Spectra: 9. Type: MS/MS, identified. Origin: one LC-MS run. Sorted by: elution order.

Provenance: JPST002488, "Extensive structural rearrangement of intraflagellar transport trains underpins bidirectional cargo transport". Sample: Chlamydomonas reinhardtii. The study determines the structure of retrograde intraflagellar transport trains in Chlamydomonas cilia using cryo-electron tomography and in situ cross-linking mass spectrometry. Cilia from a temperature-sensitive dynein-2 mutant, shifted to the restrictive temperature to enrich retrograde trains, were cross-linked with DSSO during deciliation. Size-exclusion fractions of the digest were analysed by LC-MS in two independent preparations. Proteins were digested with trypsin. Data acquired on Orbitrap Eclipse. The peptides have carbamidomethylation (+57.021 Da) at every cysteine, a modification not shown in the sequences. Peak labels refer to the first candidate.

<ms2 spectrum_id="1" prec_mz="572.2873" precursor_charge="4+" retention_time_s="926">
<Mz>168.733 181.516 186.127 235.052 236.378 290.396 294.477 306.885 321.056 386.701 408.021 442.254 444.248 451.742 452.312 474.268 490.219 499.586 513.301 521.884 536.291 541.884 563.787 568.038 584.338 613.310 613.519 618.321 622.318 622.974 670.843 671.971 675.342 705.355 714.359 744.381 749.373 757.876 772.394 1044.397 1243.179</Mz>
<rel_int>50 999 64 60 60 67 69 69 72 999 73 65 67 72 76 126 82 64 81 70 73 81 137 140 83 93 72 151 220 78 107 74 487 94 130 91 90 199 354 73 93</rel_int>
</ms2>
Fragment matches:
- y4, 474.268
- y6 +GS, 618.321
- y7 +G, 675.342
- y8 +P, 772.394
- y8^2, 386.701
- b5, 513.301
- b6 +A, 584.338
- b13^2, 622.318
- b14^2 +P, 670.843
- b15^2 +S, 714.359
- b16^2 +S, 757.876
- b13-H2O^2, 613.310
- b15-H2O^2, 705.355
- prec-NH3^4, 568.038
Plausible peptides:
#1 KAAELASKDANSGPSSPGGSAVER (fairly high)
Calculated monoisotopic mass: 2285.1248 Da | Protein: Uncharacterized protein (CHLRE_06g291850v5, A0A2K3DQB9) | Taxon: Chlamydomonas reinhardtii | Order not fixed by the main ion series: K1-L5, S7-G13, G19-S20, A21-R24

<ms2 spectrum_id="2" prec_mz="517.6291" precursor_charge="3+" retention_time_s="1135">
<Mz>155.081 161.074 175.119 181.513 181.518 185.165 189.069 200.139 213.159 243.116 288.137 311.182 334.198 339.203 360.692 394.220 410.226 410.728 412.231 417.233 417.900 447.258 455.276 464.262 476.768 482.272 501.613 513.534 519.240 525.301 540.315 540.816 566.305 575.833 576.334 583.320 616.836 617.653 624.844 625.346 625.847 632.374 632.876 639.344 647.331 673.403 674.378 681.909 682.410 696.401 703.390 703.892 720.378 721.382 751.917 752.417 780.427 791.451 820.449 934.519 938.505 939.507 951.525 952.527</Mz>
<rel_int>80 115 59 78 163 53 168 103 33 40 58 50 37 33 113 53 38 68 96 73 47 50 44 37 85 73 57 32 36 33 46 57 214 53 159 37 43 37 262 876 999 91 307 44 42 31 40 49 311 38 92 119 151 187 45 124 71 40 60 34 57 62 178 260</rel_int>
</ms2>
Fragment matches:
- y4, 482.272
- y5 +T, 583.320
- y6 +I, 696.401
- y9 +PGT, 951.525
- y10^2 +K, 540.315
- y11^2 +A, 575.833
- y12^2 +I, 632.374
- y13^2 +V, 681.909
- b2 +GM, 189.069
- b3 +V, 288.137
- y4-H2O, 464.262
- y7-NH3, 780.427
- a2, 161.074
- y10^2 M+1, 540.816
Plausible peptides:
#1 GMVIAKPGTITPHTK (fairly high)
Calculated monoisotopic mass: 1549.8650 Da | Protein: Elongation factor Tu, chloroplastic (tufA, P17746) | Taxon: Chlamydomonas reinhardtii | Order not fixed by the main ion series: G1-M2, P7-T9, P12-K15
Likely also present: RAPSPGPGVPGRPSSPGPGAIR, charge 4, m/z 517.54; its peaks: y1 175.119, b4 412.231, b6 566.305, b8 720.378, y10 938.505

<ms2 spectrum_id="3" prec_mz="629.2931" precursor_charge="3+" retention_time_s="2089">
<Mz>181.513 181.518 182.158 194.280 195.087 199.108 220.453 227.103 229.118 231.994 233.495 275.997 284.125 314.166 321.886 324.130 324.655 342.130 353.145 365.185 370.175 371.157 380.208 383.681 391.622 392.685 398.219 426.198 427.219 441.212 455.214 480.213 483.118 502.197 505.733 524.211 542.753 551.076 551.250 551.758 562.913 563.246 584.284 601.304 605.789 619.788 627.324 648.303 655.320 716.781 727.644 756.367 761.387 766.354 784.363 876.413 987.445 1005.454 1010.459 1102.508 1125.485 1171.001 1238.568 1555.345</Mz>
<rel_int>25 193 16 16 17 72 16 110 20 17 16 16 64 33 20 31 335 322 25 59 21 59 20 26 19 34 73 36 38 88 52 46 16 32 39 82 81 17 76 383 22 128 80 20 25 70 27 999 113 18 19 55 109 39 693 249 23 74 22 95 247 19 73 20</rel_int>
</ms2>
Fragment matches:
- y3 +SMK, 365.185
- y4 +D, 480.213
- y5 +A, 551.250
- y6 +P, 648.303
- y6^2, 324.655
- y7 +L, 761.387
- y8 +D, 876.413
- y9 +E, 1005.454
- y10 +P, 1102.508
- y10^2, 551.758
- b3 +FLH, 398.219
- b5 +GE, 584.284
- b6 +A, 655.320
- b7 +E, 784.363
- b7^2, 392.685
- b8^2 +P, 441.212
- b9 +E, 1010.459
- b9^2, 505.733
- b10 +D, 1125.485
- b10^2, 563.246
- b11 +L, 1238.568
- b11^2, 619.788
- y9-H2O, 987.445
- y10-H2O^2, 542.753
- b3-H2O, 380.208
- b7-H2O, 766.354
- b7-H2O^2, 383.681
- a6, 627.324
- a7, 756.367
- int. HG, 195.087
- int. EP-CO, 199.108
- int. EP, 227.103
- int. DL, 229.118
- int. PAD, 284.125
- int. HGE, 324.130
- int. PED, 342.130
- int. PADS, 371.157
- int. PEDL, 455.214
- int. PADSM, 502.197
Plausible peptides:
#1 FLHGEAEPEDLPADSMK (high)
Calculated monoisotopic mass: 1884.8564 Da | Order not fixed by the main ion series: F1-H3, G4-E5, S15-K17

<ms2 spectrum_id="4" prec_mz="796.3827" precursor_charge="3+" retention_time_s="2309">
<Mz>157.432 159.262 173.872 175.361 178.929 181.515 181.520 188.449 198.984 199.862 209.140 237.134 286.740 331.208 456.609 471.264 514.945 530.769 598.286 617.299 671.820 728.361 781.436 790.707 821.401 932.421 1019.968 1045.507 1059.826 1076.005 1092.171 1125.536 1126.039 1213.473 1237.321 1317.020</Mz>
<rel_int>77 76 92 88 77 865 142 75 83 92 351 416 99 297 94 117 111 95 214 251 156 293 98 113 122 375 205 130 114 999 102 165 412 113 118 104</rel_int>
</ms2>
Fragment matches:
- y3 +VGR, 331.208
- y6 +GND, 617.299
- y8 +WE, 932.421
- y9 +I, 1045.507
- y19^2, 1076.005
- y20^2 +V, 1125.536
- b2 +HV, 237.134
- b11^2, 598.286
- b12^2 +F, 671.820
- b13^2 +I, 728.361
- b14^2 +W, 821.401
- b18-H2O^2, 1019.968
- a2, 209.140
- prec-NH3^3, 790.707
- y20^2 M+1, 1126.039
Plausible peptides:
#1 HVLAGRGDQTCFIWEGNDVGR (fairly high)
Calculated monoisotopic mass: 2386.1237 Da | Protein: acetate--CoA ligase (CHLRE_01g055408v5, A8JCQ8) | Taxon: Chlamydomonas reinhardtii | Order not fixed by the main ion series: L3-C11, G16-D18, V19-R21

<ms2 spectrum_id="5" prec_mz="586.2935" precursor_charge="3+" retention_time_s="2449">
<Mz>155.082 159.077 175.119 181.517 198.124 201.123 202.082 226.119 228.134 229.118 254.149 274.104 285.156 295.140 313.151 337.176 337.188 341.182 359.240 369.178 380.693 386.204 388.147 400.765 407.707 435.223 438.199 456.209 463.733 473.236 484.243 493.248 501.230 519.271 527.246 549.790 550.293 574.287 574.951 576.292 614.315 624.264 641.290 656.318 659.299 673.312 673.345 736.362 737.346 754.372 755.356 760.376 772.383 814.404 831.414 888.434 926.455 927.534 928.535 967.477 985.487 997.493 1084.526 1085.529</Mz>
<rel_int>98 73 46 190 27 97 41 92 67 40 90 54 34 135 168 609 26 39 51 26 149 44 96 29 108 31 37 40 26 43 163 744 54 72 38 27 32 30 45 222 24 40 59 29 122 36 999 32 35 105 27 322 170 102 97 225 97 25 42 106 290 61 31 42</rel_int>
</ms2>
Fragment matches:
- y1 +R, 175.119
- y3 +LA, 359.240
- y4 +C, 519.271
- y5 +G, 576.292
- y6 +P, 673.345
- y6^2, 337.176
- y7 +S, 760.376
- y7^2, 380.693
- y8 +A, 831.414
- y9 +G, 888.434
- y10 +P, 985.487
- y10^2, 493.248
- y11^2 +I, 549.790
- b2 +GT, 159.077
- b4 +LN, 386.204
- b5 +S, 473.236
- b7 +AD, 659.299
- b8 +I, 772.383
- b10 +PG, 926.455
- b11 +A, 997.493
- b12 +S, 1084.526
- y6-NH3, 656.318
- y10-H2O, 967.477
- y10-H2O^2, 484.243
- b3-H2O, 254.149
- b4-NH3, 369.178
- b5-NH3, 456.209
- b6-NH3, 527.246
- b7-H2O, 641.290
- b8-H2O, 754.372
- b8-NH3, 755.356
- int. PG, 155.082
- int. DI-CO, 201.123
- int. NS, 202.082
- int. PGA, 226.119
- int. LN, 228.134
- int. DI, 229.118
- int. SAD, 274.104
- int. PGAS, 313.151
- int. NSAD, 388.147
- y11^2 M+1, 550.293
Plausible peptides:
#1 GTLNSADIPGASPGCLAR (high)
Calculated monoisotopic mass: 1755.8574 Da | Protein: Uncharacterized protein (CHLRE_03g176600v5, A0A2K3DXH3) | Taxon: Chlamydomonas reinhardtii | Order not fixed by the main ion series: G1-T2, L3-N4, A6-D7, L16-A17

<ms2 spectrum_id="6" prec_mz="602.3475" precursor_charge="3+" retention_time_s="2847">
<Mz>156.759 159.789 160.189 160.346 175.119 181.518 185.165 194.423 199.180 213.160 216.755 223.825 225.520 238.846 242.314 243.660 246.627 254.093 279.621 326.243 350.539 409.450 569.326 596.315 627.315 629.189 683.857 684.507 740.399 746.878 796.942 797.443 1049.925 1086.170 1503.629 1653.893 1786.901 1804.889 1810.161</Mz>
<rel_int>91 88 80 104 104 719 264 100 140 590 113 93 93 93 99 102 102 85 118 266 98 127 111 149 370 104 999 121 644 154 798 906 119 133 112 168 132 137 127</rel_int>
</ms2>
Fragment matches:
- y1 +R, 175.119
- y11^2, 627.315
- y12^2 +I, 683.857
- y13^2 +I, 740.399
- y14^2 +L, 796.942
- y15^3 +L, 569.326
- b2 +VL, 213.160
- b3 +L, 326.243
- a2, 185.165
- y14^2 M+1, 797.443
Plausible peptides:
#1 VLLIISNSAAYRESLR (fairly high)
Calculated monoisotopic mass: 1804.0207 Da | Protein: TIR domain-containing protein (CHLRE_06g278186v5, A0A2K3DP27) | Taxon: Chlamydomonas reinhardtii | Order not fixed by the main ion series: S6-L15

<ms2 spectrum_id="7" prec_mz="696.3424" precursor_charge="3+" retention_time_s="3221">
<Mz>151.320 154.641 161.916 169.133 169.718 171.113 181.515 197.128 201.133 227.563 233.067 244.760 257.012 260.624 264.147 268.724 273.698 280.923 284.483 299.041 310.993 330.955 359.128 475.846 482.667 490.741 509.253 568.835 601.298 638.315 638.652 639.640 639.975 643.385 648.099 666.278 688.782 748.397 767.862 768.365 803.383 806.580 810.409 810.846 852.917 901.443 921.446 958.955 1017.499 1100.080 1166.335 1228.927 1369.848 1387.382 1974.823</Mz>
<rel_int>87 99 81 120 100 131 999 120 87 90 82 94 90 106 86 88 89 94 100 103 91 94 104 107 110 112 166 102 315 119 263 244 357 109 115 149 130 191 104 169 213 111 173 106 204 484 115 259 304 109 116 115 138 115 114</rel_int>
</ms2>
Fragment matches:
- y6, 666.278
- y13^2, 767.862
- y14^2 +A, 803.383
- y15^2 +V, 852.917
- y16^2 +P, 901.443
- y16^3, 601.298
- y17^2 +D, 958.955
- y17^3, 639.640
- b2 +GL, 171.113
- y17^3 M+1, 639.975
- y13^2 M+1, 768.365
Plausible peptides:
#1 GLDPVADIFKEHVDSEGMK (fairly high)
Calculated monoisotopic mass: 2086.0041 Da | Protein: Cullin family profile domain-containing protein (CHLRE_17g734400v5, A0A2K3CR94) | Taxon: Chlamydomonas reinhardtii | Order not fixed by the main ion series: G1-L2, D7-V13, D14-K19

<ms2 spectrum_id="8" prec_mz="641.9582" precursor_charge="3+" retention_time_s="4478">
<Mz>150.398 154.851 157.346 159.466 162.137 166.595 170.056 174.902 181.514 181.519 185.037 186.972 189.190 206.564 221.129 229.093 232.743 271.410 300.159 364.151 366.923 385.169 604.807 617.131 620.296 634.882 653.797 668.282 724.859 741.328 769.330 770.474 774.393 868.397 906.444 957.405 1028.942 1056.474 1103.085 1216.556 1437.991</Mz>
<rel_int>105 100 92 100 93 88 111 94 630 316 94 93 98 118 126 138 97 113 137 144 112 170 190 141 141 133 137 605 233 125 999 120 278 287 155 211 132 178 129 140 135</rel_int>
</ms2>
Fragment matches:
- y5, 668.282
- y6 +T, 769.330
- y6^2, 385.169
- y7 +V, 868.397
- b3 +FTD, 364.151
- b6 +FMV, 741.328
- b8 +TD, 957.405
- b9 +V, 1056.474
- a2, 221.129
Plausible peptides:
#1 FTDFMVTDVVTGECFR (fairly high)
Calculated monoisotopic mass: 1922.8543 Da | Protein: Glycine--tRNA ligase (CHLRE_05g233800v5, A0A2K3DRT1) | Taxon: Chlamydomonas reinhardtii | Order not fixed by the main ion series: F1-D3, F4-V6, T7-D8, G12-R16

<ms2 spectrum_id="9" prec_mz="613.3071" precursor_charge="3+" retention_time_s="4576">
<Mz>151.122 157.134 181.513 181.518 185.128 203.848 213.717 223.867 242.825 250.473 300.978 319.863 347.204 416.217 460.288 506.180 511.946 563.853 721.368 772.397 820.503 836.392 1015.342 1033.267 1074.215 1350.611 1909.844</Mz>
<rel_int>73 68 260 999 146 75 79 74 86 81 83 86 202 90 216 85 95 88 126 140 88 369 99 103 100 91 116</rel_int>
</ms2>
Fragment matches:
- y3 +ATR, 347.204
- y4 +L, 460.288
- y6 +NM[Oxidation], 721.368
- y7 +D, 836.392
- b2 +LA, 185.128
- y7-CH4SO, 772.397
- a2, 157.134
Plausible peptides:
#1 LADFVTQNIDNM[Oxidation]LATR (fairly high)
Calculated monoisotopic mass: 1836.9040 Da | Protein: Uncharacterized protein (CHLRE_06g275950v5, A0A2K3DNN1) | Taxon: Chlamydomonas reinhardtii | Order not fixed by the main ion series: L1-A2, D3-I9, N11-M12, A14-R16